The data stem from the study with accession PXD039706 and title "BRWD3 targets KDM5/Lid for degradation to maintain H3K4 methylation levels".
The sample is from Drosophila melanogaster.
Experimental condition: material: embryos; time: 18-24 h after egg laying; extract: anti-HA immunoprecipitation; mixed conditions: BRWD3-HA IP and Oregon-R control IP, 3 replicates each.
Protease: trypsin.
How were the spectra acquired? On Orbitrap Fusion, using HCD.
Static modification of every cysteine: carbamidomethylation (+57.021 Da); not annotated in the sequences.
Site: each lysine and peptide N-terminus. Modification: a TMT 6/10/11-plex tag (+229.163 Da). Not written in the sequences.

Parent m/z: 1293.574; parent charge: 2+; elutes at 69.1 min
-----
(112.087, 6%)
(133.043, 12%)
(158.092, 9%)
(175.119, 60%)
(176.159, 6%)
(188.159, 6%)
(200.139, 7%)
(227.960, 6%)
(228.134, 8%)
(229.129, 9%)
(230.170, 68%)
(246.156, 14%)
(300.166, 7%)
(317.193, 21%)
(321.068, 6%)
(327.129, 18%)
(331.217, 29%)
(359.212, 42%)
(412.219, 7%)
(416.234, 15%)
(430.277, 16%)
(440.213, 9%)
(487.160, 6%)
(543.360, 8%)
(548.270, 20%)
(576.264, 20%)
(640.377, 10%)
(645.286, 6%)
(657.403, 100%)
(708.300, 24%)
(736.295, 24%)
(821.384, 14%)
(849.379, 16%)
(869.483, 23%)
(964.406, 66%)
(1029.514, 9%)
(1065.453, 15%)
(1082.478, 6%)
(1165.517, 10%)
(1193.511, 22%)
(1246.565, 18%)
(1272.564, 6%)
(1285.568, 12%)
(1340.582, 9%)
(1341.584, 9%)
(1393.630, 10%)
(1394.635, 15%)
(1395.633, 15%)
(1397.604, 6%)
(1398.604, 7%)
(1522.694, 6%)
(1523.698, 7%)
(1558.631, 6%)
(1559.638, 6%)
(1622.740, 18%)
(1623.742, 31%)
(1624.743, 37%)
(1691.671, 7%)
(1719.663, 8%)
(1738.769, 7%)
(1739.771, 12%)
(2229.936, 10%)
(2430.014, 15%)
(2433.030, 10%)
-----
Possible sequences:
1) EGCCLDTQFGCCPDNILAAR (prob. 0.99)
Theoretical neutral mass: 2585.1334 Da
Matched intensity: 86%
Protein match: Papilin (Ppn, Q868Z9)
Matched peaks: 112.087 immonium R-17 | 133.043 immonium C(cam) | 158.092 y1-17 | 175.119 y1 | 200.139 int. NI-28 | 228.134 int. NI | 229.129 y2-17 | 230.170 whole tag | 246.156 y2 | 300.166 y3-17 | 317.193 y3 | 321.068 int. CC | 327.129 int. PDN | 331.217 a1 | 359.212 b1 | 416.234 b2 | 430.277 y4 | 440.213 int. PDNI | 487.160 int. CPDN | 543.360 y5 | 548.270 a3 | 576.264 b3 | 640.377 y6-17 | 657.403 y6 | 708.300 a4 | 736.295 b4 | 821.384 a5 | 849.379 b5 | 869.483 y8 | 964.406 b6 | 1029.514 y9 | 1065.453 b7 | 1165.517 a8 | 1193.511 b8 | 1246.565 y11 | 1340.582 b9 | 1341.584 b9+i | 1393.630 y12 | 1394.635 y12+i | 1395.633 y12+2i | 1397.604 b10 | 1398.604 b10+i | 1622.740 y14 | 1623.742 y14+i | 1624.743 y14+2i